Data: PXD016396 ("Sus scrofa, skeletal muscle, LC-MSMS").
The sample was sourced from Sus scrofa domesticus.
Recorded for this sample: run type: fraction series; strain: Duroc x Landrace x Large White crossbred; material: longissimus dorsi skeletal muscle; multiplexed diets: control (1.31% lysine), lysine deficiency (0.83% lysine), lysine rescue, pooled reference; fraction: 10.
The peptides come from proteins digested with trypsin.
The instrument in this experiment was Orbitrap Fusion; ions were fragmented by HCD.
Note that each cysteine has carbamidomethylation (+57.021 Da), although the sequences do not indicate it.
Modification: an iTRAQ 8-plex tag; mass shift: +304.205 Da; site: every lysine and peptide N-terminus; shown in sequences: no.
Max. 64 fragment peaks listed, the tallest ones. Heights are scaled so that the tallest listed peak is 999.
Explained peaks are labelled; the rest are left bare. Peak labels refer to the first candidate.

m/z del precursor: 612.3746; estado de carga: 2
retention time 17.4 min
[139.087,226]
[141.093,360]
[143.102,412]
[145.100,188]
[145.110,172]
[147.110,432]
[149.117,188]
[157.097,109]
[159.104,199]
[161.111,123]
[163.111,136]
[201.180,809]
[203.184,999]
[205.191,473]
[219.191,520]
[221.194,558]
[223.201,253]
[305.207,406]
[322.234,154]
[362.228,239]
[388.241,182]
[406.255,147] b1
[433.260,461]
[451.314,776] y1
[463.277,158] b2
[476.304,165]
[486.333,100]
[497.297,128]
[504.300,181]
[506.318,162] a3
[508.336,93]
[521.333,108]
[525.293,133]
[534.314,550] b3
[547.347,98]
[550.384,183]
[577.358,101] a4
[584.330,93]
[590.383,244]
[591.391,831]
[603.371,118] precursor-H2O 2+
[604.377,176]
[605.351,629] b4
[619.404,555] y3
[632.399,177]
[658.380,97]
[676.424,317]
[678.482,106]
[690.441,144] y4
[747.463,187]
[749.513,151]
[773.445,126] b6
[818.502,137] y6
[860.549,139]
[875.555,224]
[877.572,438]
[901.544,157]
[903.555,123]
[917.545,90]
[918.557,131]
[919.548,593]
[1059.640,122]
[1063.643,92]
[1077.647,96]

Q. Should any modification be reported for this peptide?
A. No modification to report.

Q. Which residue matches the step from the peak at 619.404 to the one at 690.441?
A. They sit 71.037 apart, and that matches alanine (A) (residue mass 71.037).

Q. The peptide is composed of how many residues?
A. 7 residues in total.

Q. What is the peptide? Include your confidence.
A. TGAAPAK (98%)

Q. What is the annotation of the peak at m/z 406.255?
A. Ion b1 is the peak at m/z 406.255: the first residue (T), charge 1+.

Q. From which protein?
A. Dihydrolipoyllysine-residue succinyltransferase component of 2-oxoglutarate dehydrogenase complex, mitochondrial (DLST, Q9N0F1), residues 147 to 153 (other genes whose proteins hold it: 12).

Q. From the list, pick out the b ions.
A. b1, b2, b3, b4 and b6.